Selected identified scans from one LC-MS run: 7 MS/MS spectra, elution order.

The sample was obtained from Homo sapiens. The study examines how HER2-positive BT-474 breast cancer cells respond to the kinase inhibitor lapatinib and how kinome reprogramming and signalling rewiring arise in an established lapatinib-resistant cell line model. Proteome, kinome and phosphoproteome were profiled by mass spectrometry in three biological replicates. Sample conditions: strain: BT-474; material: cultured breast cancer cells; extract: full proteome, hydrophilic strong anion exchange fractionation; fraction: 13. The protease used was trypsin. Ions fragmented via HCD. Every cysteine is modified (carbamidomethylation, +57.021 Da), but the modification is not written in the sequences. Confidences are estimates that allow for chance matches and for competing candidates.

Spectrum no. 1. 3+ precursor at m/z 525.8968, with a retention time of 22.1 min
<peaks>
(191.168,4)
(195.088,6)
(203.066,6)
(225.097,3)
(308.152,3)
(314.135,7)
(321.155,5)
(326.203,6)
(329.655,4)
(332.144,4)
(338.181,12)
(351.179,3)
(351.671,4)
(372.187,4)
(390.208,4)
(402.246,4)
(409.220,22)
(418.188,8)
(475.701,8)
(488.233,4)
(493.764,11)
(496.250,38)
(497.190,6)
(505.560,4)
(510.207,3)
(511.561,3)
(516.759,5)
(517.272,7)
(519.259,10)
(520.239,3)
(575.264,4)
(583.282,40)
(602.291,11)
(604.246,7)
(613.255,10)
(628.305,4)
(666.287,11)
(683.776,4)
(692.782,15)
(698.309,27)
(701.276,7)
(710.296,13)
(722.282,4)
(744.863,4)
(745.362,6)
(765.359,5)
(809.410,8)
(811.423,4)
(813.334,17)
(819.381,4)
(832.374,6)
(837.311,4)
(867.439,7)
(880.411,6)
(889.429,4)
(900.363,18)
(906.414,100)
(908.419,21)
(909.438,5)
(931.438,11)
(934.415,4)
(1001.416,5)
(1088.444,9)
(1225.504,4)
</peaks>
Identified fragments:
583.282	y5
496.250	y4
698.309	y6
409.220	y3
900.363	y8
813.334	y7
710.296	y13^2
338.181	y2
613.255	y11^2
1088.444	y10
604.246	y11-18^2
195.088	internal GH
203.066	internal SD
1001.416	y9
321.155	y2-17
1225.504	y11
488.233	b4
575.264	b5
329.655	b6-18^2
332.144	internal GHH
351.179	b3
225.097	internal HS
Candidate: (carb)-IGHHSTSDDSSAYR 99%
Modifications: carbamylation on the N-terminus | Matched intensity: 42% | Protein's organism: Homo sapiens | Order not fixed by the main ion series: G2-H3, Y13-R14

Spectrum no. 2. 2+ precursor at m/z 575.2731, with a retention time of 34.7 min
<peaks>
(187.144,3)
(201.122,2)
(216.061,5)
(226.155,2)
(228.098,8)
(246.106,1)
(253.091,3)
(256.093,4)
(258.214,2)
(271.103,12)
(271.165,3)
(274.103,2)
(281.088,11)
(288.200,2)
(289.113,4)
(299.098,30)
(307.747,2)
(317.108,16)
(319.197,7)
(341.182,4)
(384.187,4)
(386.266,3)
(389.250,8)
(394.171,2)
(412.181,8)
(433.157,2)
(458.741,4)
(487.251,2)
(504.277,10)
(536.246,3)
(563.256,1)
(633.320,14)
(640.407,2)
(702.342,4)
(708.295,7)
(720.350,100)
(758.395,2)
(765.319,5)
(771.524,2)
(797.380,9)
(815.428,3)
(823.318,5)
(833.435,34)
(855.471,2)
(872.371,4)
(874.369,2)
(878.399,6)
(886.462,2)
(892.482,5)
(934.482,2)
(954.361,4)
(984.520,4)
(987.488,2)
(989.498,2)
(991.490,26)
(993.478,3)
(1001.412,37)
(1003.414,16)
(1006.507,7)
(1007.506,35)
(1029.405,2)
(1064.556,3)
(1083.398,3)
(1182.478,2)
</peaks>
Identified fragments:
720.350	y6
833.435	y7
299.098	b3-18
317.108	b3
633.320	y5
504.277	y4
389.250	y3
412.181	b4-18
216.061	b2
702.342	y6-18
289.113	a3
458.741	y8-18^2
815.428	y7-18
487.251	y4-17
433.157	internal SEDT
934.482	y8
201.122	internal IS
288.200	y2
Candidate: (carb)-DGTISEDTIR 99%
Modifications: carbamylation on the N-terminus | Matched intensity: 48% | Protein's organism: Homo sapiens | Order not fixed by the main ion series: D1-G2, I9-R10

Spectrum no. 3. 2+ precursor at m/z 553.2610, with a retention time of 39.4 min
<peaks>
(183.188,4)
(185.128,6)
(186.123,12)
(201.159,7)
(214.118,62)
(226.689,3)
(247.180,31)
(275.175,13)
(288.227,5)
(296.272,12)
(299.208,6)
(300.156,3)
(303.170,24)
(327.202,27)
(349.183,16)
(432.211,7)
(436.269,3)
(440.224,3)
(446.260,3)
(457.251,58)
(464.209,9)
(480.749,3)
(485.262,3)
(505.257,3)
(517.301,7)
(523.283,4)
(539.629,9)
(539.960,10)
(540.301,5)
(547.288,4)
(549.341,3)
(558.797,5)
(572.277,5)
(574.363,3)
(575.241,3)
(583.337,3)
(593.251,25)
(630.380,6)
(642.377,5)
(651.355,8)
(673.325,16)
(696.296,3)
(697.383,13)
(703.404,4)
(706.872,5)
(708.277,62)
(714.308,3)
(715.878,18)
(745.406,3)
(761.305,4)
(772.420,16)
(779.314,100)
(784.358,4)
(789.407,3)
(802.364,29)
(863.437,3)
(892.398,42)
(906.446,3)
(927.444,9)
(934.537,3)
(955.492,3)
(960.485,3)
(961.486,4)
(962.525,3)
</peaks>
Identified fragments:
779.314	y7
214.118	b2
708.277	y6
892.398	y8
327.202	b3
593.251	y5
349.183	y3
186.123	a2
464.209	y4
185.128	internal LA
299.208	a3
761.305	y7-18
575.241	y5-18
300.156	internal LAD
Candidate: (carb)-GILADEDSSR 99%
Modifications: carbamylation on the N-terminus | Matched intensity: 48% | Protein's organism: Homo sapiens | Order not fixed by the main ion series: G1-I2, S8-R10

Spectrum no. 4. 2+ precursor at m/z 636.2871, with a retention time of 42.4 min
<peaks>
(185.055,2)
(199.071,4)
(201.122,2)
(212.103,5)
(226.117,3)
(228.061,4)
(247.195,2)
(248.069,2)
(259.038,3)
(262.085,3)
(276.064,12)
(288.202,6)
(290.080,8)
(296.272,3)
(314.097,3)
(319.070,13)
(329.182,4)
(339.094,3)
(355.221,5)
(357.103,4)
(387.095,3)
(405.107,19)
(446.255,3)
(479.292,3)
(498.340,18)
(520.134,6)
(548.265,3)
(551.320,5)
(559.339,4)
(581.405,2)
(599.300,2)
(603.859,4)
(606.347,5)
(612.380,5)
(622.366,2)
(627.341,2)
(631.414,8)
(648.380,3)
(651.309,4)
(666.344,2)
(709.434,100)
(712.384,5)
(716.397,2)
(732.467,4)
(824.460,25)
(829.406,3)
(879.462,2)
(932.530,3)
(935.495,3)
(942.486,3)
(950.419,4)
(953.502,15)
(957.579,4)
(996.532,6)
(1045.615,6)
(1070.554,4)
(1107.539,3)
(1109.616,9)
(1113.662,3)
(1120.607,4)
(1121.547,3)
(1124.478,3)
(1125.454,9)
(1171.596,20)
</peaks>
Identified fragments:
709.434	y6
824.460	y7
405.107	internal CED
498.340	y4
953.502	y8
319.070	b2
290.080	internal CE
288.202	y2
355.221	y6^2
212.103	internal PN
612.380	y5
262.085	internal CE-28
387.095	internal CED-18
548.265	y9-18^2
935.495	y8-18
Candidate: (carb)-DCEDPNPLIR 99%
Modifications: carbamylation on the N-terminus | Matched intensity: 53% | Order not fixed by the main ion series: D1-C2, P7-L8, I9-R10

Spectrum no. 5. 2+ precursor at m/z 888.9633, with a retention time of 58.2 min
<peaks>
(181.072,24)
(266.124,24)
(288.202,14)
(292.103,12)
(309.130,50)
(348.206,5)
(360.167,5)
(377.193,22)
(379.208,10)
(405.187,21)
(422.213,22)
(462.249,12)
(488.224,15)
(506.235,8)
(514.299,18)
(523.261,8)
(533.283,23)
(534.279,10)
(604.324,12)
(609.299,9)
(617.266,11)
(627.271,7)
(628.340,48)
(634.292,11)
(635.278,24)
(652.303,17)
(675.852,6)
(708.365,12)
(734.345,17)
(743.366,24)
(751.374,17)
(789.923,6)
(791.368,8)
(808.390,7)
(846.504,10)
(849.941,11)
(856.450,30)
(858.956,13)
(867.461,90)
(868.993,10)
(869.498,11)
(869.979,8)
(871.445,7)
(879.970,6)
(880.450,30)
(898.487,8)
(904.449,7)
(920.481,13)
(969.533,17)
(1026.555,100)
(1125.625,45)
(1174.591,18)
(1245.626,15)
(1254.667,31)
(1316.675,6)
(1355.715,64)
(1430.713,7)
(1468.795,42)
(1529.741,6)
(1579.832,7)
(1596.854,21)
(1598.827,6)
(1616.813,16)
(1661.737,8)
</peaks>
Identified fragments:
1026.555	y9
1355.715	y12
309.130	b2
628.340	y5
1125.625	y10
1468.795	y13
1254.667	y11
856.450	y7
880.450	parent-17^2
181.072	b1
635.278	b5-17
743.366	y6
422.213	b3
1596.854	y14
405.187	b3-17
514.299	y4
652.303	b5
734.345	b6-17
751.374	b6
969.533	y8
1245.626	b11-18
288.202	y2
292.103	b2-17
634.292	b5-18
523.261	b4
506.235	b4-17
791.368	b7-17
904.449	b8-17
808.390	b7
1579.832	y14-17
789.923	y14-18^2
Candidate: (carb)-HQLTEVGLLDNPELR 99%
Modifications: carbamylation on the N-terminus | Matched intensity: 64% | Protein's organism: Homo sapiens | Order not fixed by the main ion series: P12-E13, L14-R15

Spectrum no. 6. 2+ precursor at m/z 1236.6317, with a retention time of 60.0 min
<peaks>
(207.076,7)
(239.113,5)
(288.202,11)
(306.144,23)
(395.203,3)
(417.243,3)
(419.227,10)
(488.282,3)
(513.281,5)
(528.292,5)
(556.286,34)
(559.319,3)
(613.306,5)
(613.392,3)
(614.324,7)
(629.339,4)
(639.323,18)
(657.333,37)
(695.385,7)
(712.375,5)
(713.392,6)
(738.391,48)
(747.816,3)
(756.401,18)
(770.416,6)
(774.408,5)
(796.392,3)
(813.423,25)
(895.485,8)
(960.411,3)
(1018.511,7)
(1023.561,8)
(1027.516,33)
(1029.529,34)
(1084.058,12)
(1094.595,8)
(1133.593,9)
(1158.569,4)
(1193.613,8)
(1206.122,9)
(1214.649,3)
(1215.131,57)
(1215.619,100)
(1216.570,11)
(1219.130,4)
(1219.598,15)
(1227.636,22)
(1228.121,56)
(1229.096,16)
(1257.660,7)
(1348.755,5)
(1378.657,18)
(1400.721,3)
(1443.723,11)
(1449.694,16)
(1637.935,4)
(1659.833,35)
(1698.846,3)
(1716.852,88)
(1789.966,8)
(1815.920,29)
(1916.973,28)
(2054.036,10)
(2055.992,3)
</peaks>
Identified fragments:
1716.852	y17
1228.121	parent-17^2
738.391	b6-18
657.333	b5
1659.833	y16
556.286	b4
1029.529	y10
1027.516	y20^2
1815.920	y18
1916.973	y19
813.423	b7
306.144	b2
756.401	b6
1378.657	y13
639.323	b5-18
1449.694	y14
1084.058	y21^2
288.202	y2
1443.723	b13
2054.036	y20
419.227	b3
1133.593	y22^2
1094.595	b10
1023.561	b9
1018.511	y20-18^2
1257.660	b11
207.076	b1
239.113	internal HT
774.408	y7
528.292	a4
1158.569	y11
629.339	b11^2
2055.992	b20
395.203	internal HTVG
488.282	y4
559.319	y5
1698.846	b16
417.243	y3
Candidate: (carb)-YVIHTVGPIAYGEPSASQAAELR 99%
Modifications: carbamylation on the N-terminus | Matched intensity: 68% | Protein's organism: Homo sapiens | Order not fixed by the main ion series: P8-I9, P14-A16, S17-Q18, L22-R23

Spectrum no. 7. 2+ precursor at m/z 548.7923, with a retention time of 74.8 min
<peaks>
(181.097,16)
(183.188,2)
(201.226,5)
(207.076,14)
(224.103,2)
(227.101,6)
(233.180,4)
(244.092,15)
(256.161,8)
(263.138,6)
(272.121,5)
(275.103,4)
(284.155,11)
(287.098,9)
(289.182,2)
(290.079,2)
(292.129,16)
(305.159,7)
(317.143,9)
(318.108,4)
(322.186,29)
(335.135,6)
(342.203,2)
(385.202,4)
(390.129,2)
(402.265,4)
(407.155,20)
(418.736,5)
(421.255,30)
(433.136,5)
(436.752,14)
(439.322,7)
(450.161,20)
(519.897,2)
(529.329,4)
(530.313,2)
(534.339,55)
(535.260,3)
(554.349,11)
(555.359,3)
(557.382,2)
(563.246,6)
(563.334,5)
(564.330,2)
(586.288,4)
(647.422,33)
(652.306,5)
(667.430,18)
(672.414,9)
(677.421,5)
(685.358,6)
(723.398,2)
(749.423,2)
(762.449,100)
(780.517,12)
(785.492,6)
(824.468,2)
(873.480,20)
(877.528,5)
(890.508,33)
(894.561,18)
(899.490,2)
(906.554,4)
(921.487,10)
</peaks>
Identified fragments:
762.449	y6
534.339	y4
647.422	y5
890.508	y7
421.255	y3
322.186	y2
450.161	b3
873.480	y7-17
244.092	internal QD
436.752	y7-18^2
207.076	b1
305.159	y2-17
563.246	b4
335.135	b2
433.136	b3-17
318.108	b2-17
342.203	internal DIL
Candidate: (carb)-YQDILVFR 99%
Modifications: carbamylation on the N-terminus | Matched intensity: 57% | Protein's organism: Homo sapiens | Order not fixed by the main ion series: F7-R8